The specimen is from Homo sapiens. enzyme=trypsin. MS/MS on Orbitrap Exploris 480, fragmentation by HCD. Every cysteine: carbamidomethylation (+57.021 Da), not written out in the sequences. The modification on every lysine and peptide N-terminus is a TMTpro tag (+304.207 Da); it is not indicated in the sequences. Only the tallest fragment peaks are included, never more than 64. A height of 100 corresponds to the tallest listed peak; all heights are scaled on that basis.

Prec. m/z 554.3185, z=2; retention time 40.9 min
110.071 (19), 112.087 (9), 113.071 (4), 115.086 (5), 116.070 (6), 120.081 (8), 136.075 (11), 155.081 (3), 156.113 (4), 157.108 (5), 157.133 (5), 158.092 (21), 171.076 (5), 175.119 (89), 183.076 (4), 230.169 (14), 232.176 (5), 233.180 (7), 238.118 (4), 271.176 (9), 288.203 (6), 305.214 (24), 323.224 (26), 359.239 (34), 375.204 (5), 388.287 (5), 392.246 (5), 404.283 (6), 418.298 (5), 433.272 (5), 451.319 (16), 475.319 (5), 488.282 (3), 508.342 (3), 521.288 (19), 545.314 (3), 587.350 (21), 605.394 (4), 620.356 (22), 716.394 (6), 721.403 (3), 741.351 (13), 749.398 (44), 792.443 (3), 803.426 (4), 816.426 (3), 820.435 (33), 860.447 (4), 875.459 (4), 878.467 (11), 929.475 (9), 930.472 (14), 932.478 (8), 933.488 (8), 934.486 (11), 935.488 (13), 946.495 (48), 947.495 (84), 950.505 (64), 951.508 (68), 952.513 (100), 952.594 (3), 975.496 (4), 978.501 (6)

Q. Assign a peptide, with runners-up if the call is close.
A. SEVEALR
ID confidence: secure, 99%
Also possible: none

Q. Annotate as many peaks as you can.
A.
* 112.09 = imm. R-NH3
* 157.11 = y_1-H2O+
* 158.09 = y_1-NH3+
* 175.12 = y_1+
* 271.18 = y_2-NH3+
* 288.20 = y_2+
* 305.21 = intact tag
* 359.24 = y_3+
* 392.25 = b_1+
* 488.28 = y_4+
* 521.29 = b_2+
* 545.31 = prec-H2O++
* 587.35 = y_5+
* 620.36 = b_3+
* 716.39 = y_6+
* 721.40 = a_4+
* 749.40 = b_4+
* 792.44 = a_5+
* 820.44 = b_5+

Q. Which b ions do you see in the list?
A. b1, b2, b3, b4 and b5.

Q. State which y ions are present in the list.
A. y1, y2, y3, y4, y5 and y6.